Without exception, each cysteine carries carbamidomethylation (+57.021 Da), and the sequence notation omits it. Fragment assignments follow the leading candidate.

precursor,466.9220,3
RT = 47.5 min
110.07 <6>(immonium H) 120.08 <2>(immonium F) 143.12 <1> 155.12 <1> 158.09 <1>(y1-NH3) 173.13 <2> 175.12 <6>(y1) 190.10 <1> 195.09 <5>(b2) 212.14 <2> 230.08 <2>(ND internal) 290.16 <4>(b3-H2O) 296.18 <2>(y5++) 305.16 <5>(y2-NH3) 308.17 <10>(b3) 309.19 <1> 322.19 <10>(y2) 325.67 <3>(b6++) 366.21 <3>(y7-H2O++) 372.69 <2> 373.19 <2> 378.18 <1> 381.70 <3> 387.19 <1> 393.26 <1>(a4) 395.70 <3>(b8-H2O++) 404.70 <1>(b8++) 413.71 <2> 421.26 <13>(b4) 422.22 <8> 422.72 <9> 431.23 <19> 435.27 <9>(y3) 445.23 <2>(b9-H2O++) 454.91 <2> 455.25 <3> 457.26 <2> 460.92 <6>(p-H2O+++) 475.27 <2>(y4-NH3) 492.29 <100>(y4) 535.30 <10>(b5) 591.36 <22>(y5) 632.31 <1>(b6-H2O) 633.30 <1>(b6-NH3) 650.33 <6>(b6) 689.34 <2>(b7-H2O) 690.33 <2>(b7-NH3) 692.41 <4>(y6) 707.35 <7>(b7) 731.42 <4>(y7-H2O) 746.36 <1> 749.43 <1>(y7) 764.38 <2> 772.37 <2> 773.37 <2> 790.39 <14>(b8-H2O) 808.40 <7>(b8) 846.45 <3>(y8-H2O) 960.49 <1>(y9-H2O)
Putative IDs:
1. HGLLNDGTVGIFR | high
Modifications: none | Precursor mass error: +1.9 ppm | Explained intensity: 80% | Cleavages seen: 11 of 12 | Measured neutral mass: 1397.744 Da | Stretches of unproven order: H1-G2

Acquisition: Species sampled: Homo sapiens. Ion dissociation was performed by HCD.